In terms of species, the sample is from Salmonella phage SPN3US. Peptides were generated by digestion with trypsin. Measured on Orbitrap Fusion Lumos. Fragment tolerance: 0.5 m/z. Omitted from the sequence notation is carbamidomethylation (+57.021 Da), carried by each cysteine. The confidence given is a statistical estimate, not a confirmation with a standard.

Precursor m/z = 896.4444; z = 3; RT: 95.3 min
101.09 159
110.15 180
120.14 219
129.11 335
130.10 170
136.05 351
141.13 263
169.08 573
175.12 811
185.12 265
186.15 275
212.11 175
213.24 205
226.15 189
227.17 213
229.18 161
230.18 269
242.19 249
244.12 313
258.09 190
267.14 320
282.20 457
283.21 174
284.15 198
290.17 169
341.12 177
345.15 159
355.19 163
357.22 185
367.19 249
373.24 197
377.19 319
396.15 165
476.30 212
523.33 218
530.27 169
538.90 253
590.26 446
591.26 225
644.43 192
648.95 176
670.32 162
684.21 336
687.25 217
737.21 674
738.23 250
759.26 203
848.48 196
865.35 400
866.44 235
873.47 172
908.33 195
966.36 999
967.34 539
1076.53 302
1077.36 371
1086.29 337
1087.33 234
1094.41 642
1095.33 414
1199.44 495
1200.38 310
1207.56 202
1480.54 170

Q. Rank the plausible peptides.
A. MYDYLRDELPALIQTQFNVSDR (prob. 0.99)

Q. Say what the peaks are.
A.
136.05 → imm Y
175.12 → y1+
267.14 → a2+
290.17 → y2+
377.19 → y3+
476.30 → y4+
590.26 → y5+
591.26 → y5+ M+1
648.95 → b10++
684.21 → b11++
687.25 → y12-H2O++
737.21 → y6+
738.23 → y6+ M+1
865.35 → y7+
866.44 → y7+ M+1
966.36 → y8+
967.34 → y8+ M+1
1077.36 → y9-NH3+
1086.29 → b8+
1087.33 → b8+ M+1
1094.41 → y9+
1095.33 → y9+ M+1
1199.44 → b9+
1200.38 → b9+ M+1
1207.56 → y10+
1480.54 → b12+

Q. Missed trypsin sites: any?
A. 1: after R6.

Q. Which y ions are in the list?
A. y1, y2, y3, y4, y5, y6, y7, y8, y9 and y10.

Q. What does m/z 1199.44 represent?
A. m/z 1199.44 is labelled b9+, which refers to the first 9 residues (MYDYLRDEL), charge 1+.

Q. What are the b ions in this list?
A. b8, b9, b10, b11 and b12.